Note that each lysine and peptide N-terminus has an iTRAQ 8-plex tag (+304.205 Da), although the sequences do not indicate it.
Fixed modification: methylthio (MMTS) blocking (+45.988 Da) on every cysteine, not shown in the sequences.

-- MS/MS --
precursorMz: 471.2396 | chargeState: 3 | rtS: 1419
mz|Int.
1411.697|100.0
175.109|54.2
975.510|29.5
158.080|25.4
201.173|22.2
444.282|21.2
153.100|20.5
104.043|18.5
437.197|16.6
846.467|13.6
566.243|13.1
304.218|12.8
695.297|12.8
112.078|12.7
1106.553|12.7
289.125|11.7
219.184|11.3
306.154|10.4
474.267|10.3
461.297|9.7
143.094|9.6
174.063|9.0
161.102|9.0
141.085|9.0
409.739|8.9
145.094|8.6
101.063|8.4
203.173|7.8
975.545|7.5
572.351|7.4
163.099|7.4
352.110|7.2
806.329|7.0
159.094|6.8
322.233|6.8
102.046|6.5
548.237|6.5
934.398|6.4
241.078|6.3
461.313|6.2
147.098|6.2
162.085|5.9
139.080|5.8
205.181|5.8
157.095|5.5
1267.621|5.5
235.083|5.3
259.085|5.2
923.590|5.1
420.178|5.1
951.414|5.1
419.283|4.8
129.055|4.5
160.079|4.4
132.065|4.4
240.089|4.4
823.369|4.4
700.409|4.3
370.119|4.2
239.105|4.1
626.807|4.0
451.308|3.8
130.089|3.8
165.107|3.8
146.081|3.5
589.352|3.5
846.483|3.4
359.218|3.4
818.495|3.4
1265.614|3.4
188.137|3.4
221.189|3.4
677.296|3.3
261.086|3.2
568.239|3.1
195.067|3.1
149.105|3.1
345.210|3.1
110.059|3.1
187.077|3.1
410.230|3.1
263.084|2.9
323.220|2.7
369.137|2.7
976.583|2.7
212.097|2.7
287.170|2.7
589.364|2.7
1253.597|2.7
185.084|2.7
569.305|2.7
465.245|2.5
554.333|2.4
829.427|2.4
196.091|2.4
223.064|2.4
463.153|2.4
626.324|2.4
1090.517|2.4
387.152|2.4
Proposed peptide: RQQEEMMR (confidence 99%)
Modifications: only the fixed ones
Chemical formula: C49[13C]7H98N19[15N]O18S2
Calculated mass: 1410.7015 Da
Mass error: -3.2 ppm
Bond coverage: 6 of 7
Protein: Non-POU domain-containing octamer-binding protein (NONO, Q15233)
Identified fragments:
306.154 y2+
359.218 b3++
420.178 y3-NH3+
437.197 y3+
461.313 b1+
465.245 prec-H2O+++
548.237 y4-H2O+
566.243 y4+
572.351 b2-NH3+
589.364 b2+
695.297 y5+
700.409 b3-NH3+
806.329 y6-NH3+
846.467 b4+
951.414 y7+
975.510 b5+
1106.553 b6+
1411.697 prec+

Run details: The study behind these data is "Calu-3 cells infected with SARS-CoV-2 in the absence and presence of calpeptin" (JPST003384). Taxonomy: Homo sapiens. Recorded for this sample: strain: Calu-3; material: cells. The sample was digested using trypsin. The mass spectrometer used for acquisition was TripleTOF 5600.